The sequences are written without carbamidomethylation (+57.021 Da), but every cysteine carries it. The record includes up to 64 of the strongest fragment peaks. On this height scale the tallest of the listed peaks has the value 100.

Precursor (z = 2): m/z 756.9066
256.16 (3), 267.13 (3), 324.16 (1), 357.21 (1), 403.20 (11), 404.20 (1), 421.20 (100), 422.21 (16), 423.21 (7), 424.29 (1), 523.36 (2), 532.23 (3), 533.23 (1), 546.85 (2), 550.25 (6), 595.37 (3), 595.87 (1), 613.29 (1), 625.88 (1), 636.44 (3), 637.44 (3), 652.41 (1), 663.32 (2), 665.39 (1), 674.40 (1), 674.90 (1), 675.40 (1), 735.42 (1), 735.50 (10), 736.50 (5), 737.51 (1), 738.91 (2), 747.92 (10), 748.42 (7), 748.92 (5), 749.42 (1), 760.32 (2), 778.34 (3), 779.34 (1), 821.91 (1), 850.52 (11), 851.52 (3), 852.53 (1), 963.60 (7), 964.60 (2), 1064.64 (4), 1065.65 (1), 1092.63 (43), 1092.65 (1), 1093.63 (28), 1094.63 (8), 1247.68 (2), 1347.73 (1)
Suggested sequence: VPRAVLVDLEPGTM(+15.99)
Estimated confidence: near certain, 99%
Not ruled out: none
Elemental formula: C66H113N17O21S
Error: -2.1 ppm
Intensity explained: 74%
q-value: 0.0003
Observed mass: 1511.799 Da
Specificity: one end was not made by the enzyme
Order not fixed by the main ion series: V1-L6
Peak annotations:
267.13 y2 +TM(+15.99)
324.16 y3 +G
421.20 y4 +P
550.25 y5 +E
663.32 y6 +L
778.34 y7 +D
636.44 b6
735.50 b7 +V
850.52 b8 +D
963.60 b9 +L
1092.63 b10 +E
546.85 b10++
595.37 b11++ +P
1347.73 b13 +GT
403.20 y4-H2O
532.23 y5-H2O
760.32 y7-H2O
1064.64 a10
747.92 precursor-H2O++
404.20 y4-H2O M+1
422.21 y4 M+1
533.23 y5-H2O M+1
736.50 b7 M+1
779.34 y7 M+1
851.52 b8 M+1
964.60 b9 M+1

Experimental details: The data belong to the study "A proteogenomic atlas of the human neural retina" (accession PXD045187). Origin (species): Homo sapiens. Conditions of this sample: material: neural retina; clinical group: healthy (no visual impairment). Protease: chymotrypsin. Spectra from timsTOF Pro 2. Fragment masses are of low resolution, good to about 0.5 m/z.